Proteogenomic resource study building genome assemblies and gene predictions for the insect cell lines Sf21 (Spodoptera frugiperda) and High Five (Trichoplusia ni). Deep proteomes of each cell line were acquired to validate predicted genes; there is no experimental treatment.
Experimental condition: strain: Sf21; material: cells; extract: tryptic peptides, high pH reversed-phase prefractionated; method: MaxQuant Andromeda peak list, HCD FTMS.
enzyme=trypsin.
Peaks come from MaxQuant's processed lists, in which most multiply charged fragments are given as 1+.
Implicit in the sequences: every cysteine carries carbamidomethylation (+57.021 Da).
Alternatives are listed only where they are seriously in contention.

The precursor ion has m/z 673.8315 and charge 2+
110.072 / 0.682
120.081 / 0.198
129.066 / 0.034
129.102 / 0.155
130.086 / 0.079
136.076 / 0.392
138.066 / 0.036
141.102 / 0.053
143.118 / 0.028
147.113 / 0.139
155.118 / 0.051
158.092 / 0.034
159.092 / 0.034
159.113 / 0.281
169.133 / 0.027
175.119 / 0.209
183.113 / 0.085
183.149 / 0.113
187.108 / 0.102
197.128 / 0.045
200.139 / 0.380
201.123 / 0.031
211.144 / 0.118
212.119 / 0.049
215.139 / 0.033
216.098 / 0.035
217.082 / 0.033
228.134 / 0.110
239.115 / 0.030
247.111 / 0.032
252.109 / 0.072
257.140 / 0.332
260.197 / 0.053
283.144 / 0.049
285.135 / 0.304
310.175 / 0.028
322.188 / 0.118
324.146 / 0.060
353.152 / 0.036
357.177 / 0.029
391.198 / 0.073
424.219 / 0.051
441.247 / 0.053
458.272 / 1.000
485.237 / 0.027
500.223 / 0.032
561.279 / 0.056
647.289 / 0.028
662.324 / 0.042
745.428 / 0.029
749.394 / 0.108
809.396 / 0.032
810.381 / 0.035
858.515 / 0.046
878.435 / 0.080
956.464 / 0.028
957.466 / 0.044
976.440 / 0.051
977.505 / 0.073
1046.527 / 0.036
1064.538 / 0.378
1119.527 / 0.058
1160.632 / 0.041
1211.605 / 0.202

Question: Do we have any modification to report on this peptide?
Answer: Negative.

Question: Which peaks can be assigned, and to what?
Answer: y1 at 147.113; y2 at 310.175; y3 at 424.219; y4 at 561.279; y5 at 662.324; y6 at 809.396; y7 at 956.464; y8 at 1119.527; b2 at 228.134; b3 at 391.198; y1-H2O at 129.102; y1-NH3 at 130.086; a2 at 200.139; int FTHN at 500.223; immonium H at 110.072; immonium F at 120.081; immonium Y at 136.076

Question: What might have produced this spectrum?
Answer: NLYFFTHNYK [high]

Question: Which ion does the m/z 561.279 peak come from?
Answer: The identity of the m/z 561.279 peak is y4: the last 4 residues (HNYK), charge 1+.